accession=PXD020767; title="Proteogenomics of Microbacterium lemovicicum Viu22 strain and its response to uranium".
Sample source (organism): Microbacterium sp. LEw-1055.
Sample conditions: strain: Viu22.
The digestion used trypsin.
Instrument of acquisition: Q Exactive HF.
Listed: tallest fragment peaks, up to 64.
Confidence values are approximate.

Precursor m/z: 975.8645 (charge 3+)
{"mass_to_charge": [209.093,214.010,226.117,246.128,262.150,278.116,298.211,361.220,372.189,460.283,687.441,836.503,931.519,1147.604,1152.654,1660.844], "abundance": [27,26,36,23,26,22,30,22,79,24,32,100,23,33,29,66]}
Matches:
* NKELQEIIAILGVDELSEEDKVVVSR: 0.90
Modified residues: none | Calculated mass: 2924.5706 Da | Mass error: +0.4 ppm | Backbone bonds with an ion: 9 of 25 | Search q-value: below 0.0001 | Neutral mass: 2924.572 Da | Residues the ladder does not order: N1-E3, L4-I10, G12-L16, S17-E18, E19-D20, K21-V22, S25-R26
Ions assigned: 262.150: y2 +SR, 361.220: y3 +V, 460.283: y4 +V, 687.441: y6 +KV, 931.519: y8 +ED, 1147.604: y10 +SE, 1660.844: y15, 372.189: b3 +NKE, 1152.654: b10, 226.117: b2-NH3, 298.211: internal IIA